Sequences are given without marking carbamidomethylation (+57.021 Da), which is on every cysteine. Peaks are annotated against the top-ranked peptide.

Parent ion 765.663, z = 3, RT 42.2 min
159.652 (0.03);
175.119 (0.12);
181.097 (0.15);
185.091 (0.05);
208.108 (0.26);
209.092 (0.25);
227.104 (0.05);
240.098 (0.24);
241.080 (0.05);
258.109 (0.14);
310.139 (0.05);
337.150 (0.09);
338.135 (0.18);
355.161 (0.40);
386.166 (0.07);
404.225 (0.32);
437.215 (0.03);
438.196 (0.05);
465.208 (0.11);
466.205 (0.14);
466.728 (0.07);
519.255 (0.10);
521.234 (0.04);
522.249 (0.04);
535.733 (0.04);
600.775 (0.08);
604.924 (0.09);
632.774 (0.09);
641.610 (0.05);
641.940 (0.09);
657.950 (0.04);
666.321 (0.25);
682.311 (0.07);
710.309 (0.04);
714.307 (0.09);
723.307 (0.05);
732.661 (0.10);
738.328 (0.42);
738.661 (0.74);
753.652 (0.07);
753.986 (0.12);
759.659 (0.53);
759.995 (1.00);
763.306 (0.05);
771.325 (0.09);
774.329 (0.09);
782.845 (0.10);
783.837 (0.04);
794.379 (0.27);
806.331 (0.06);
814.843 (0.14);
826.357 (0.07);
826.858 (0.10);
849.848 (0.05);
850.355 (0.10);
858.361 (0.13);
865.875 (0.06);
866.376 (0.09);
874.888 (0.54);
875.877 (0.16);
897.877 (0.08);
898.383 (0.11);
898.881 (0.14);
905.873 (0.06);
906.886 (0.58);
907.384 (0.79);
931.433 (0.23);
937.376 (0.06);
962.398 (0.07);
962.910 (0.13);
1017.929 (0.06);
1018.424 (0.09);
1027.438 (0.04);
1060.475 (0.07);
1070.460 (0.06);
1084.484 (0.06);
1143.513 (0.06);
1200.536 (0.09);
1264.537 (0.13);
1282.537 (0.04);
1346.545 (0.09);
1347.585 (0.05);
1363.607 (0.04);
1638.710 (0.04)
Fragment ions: 175.119: y1 +R, 404.225: y3 +TQ, 519.255: y4 +D, 666.321: y5 +F, 794.379: y6 +Q, 931.433: y7 +H, 1060.475: y8 +E, 1264.537: y10 +GM[Oxidation], 632.774: y10²⁺, 714.307: y11²⁺ +Y, 771.325: y12²⁺ +N, 814.843: y13²⁺ +S, 858.361: y14²⁺ +S, 906.886: y15²⁺ +P, 355.161: b3 +QPE, 1143.513: y9-CH4SO, 1200.536: y10-CH4SO, 600.775: y10-CH4SO²⁺, 1363.607: y11-CH4SO, 782.845: y13-CH4SO²⁺, 826.357: y14-CH4SO²⁺, 849.848: y14-NH3²⁺, 874.888: y15-CH4SO²⁺, 897.877: y15-H2O²⁺, 962.398: y16-NH3²⁺, 208.108: b2-H2O, 209.092: b2-NH3, 337.150: b3-H2O, 338.135: b3-NH3, 465.208: b4-H2O, 1070.460: b10-H2O, 1346.545: b12-H2O, 806.331: b14-H2O²⁺, 937.376: b16-H2O²⁺, 759.659: prec-H2O³⁺, 759.995: prec-NH3³⁺, 185.091: int. PS, 227.104: int. PE, 240.098: int. EQ-H2O, 258.109: int. EQ, 386.166: int. PSSN, 826.858: y14-CH4SO²⁺ M+1, 850.355: y14-NH3²⁺ M+1, 898.383: y15-H2O²⁺ M+1, 898.881: y15-H2O²⁺ M+2, 907.384: y15²⁺ M+1
Peptide: QPEQPSSNYGM[Oxidation]EHQFDTQR - 0.99
Calculated mass: 2293.9658 Da | Intensity explained: 70% | Backbone bonds with an ion: 14 of 18 | Protein: Uncharacterized protein (RvY_01002-1, A0A1D1UES0) | Taxon: Ramazzottius varieornatus | Precursor neutral mass: 2293.967 Da | Residues the ladder does not order: Q1-E3, G10-M11, T17-Q18

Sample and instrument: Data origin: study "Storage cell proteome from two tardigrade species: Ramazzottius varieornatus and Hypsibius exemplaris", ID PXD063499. Species listed for the study: Ramazzottius varieornatus and Hypsibius exemplaris. The sample: material: storage cells; treatment: starved 48 h. Protein cleavage by trypsin. The instrument in this experiment was Orbitrap Exploris 480; ions were fragmented by HCD.